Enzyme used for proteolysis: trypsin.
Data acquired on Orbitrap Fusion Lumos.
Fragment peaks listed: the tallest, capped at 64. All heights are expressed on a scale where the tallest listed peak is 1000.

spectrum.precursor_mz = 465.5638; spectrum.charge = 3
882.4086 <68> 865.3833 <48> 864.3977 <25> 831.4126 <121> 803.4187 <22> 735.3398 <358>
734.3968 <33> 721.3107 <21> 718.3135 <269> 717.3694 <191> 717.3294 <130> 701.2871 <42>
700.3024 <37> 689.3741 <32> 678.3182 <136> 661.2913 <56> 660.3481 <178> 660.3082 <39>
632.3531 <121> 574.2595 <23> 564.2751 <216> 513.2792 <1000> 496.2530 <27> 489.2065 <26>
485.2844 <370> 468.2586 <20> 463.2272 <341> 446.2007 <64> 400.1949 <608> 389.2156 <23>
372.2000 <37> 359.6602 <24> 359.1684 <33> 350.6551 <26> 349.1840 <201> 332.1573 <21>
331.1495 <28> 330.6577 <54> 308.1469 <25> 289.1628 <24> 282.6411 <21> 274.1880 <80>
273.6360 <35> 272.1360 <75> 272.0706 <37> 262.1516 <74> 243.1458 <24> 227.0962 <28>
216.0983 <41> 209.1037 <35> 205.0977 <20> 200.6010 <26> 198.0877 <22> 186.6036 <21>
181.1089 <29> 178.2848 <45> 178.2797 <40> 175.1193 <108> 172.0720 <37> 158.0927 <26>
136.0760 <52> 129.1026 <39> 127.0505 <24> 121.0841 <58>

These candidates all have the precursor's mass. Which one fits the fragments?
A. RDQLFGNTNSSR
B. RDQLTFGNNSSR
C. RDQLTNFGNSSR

A; RDQLFGNTNSSR.

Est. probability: 99%
Peak labels:
- b4+, 513.28
- b3+, 400.19
- a4+, 485.28
- y7+, 735.34
- y4+, 463.23
- y7-NH3+, 718.31
- y5+, 564.28
- y3+, 349.18
- b6+, 717.37
- b5+, 660.35
- y6+, 678.32
- y7-H2O+, 717.33
- a5+, 632.35
- b7+, 831.41
- y1+, 175.12
- b2+, 272.14
- y2+, 262.15
- y8+, 882.41
- y4-NH3+, 446.20
- y6-NH3+, 661.29
- y6-H2O++, 330.66
- y8-NH3+, 865.38
- internal NT, 216.10
- y6-H2O+, 660.31
- internal GN, 172.07
- a3+, 372.20
- y5-H2O++, 273.64
- y7-H2O++, 359.17
- a6+, 689.37
- y6-NH3++, 331.15
- b4-NH3+, 496.25
- b3++, 200.60
- y1-NH3+, 158.09
- y8-H2O+, 864.40
- y7-NH3++, 359.66
- internal NT-H2O, 198.09
- a7+, 803.42
- y3-NH3+, 332.16
- y5++, 282.64
- internal FG, 205.10